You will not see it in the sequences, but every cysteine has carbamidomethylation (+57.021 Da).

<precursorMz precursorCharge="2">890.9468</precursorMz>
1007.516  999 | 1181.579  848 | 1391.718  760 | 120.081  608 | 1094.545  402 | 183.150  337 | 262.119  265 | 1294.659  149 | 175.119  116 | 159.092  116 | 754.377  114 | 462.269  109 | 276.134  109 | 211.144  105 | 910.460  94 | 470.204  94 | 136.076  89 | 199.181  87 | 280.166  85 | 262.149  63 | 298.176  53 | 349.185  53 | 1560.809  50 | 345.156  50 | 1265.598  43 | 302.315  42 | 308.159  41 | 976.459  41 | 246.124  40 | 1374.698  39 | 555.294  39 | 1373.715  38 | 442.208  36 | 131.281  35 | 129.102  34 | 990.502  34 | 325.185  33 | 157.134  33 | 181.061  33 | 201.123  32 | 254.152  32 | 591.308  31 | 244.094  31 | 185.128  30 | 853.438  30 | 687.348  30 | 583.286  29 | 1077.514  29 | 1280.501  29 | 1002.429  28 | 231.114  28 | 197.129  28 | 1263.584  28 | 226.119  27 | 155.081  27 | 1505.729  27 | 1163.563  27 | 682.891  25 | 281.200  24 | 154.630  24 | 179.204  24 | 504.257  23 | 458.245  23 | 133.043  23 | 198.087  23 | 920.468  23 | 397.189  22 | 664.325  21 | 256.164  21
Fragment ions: 120.081 = imm(F), 136.076 = imm(Y), 155.081 = int(PG), 175.119 = y1, 183.150 = int(PI-CO), 201.123 = int(IS), 211.144 = int(PI), 254.152 = int(PGV), 262.119 = int(FN), 262.149 = y2, 276.134 = b3, 280.166 = int(PIS-H2O), 298.176 = int(PIS), 325.185 = int(NPI), 349.185 = y3, 462.269 = y4, 470.204 = b5-NH3, 504.257 = y9^2+, 583.286 = b6-NH3, 591.308 = y5, 687.348 = b7, 754.377 = y6, 853.438 = y7, 910.460 = y8, 990.502 = y9-NH3, 1007.516 = y9, 1077.514 = y10-NH3, 1094.545 = y10, 1163.563 = y11-H2O, 1181.579 = y11, 1294.659 = y12, 1373.715 = y13-H2O, 1374.698 = y13-NH3, 1391.718 = y13
Proposed peptide: GAFNPISSPGVYELSSR (very strong)
Elemental formula: C79H121N21O26 | Share of listed intensity explained: 83% | Bond coverage: 14 of 16 | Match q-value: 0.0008 | Protein: Mucin-2 (Fcgbpl1, E9PVG8) | Protein positions: 2424-2440 | Peptide ends: one end was not made by the enzyme

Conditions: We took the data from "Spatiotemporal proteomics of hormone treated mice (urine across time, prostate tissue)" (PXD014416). The sample was prepared from Mus musculus. The digestion used trypsin. The peptide ions were fragmented by HCD; the mass spectrometer was Q Exactive.